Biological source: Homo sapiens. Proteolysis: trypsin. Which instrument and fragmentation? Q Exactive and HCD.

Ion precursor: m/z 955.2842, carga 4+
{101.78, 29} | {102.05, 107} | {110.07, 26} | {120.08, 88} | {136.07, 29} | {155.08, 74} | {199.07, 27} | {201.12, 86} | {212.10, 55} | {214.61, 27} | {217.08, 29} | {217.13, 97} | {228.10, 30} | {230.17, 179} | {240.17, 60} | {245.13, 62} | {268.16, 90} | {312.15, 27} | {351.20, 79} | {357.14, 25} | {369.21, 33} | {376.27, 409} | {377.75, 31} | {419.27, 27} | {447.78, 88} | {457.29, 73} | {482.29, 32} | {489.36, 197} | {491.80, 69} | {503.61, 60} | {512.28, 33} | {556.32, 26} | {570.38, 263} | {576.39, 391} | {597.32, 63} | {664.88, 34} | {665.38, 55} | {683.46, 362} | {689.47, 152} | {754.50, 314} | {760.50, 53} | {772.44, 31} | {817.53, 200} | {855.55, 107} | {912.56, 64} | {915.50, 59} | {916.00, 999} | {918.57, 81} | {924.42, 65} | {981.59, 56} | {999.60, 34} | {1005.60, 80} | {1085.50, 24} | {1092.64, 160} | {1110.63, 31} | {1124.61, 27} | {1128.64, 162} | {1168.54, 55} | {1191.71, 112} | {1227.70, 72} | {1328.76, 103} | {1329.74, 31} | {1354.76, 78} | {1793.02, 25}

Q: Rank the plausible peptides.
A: [+229.1629]-NILIATGSEVTPFPGITIDEDTIVSSTGALSLK[+229.1629]
Confidence: very strong
Other possibilities: none close

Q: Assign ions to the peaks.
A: y1 = 376.27; y3 = 576.39; b4 = 683.46; b5 = 754.50; b3 = 570.38; y6 = 817.53; y2 = 489.36; intact tag = 230.17; b9 = 1128.64; y9 = 1092.64; y4 = 689.47; y10 = 1191.71; imm. E = 102.05; b6 = 855.55; b11 = 1328.76; int(PF-CO) = 217.13; int(PGI) = 268.16; imm. F = 120.08; int(VT) = 201.12; y7 = 918.57; y8 = 1005.60; int(PG) = 155.08; b2 = 457.29; b10 = 1227.70; b7 = 912.56; int(PGITID) = 597.32; int(PF) = 245.13; b8-H2O = 981.59; y5 = 760.50; b8 = 999.60; int(PFPGI) = 512.28; int(PGIT) = 369.21; int(PGITI) = 482.29; b9-H2O = 1110.63; int(SE) = 217.08; int(SE-H2O) = 199.07

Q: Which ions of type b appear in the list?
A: b2, b3, b4, b5, b6, b7, b8, b9, b10 and b11.

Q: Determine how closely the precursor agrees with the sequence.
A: Since the calculated m/z is 955.2827, the error works out to +1.5 ppm.

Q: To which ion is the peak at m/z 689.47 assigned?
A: The ion y4 accounts for m/z 689.47: the last 4 residues (LSLK), charge 1+.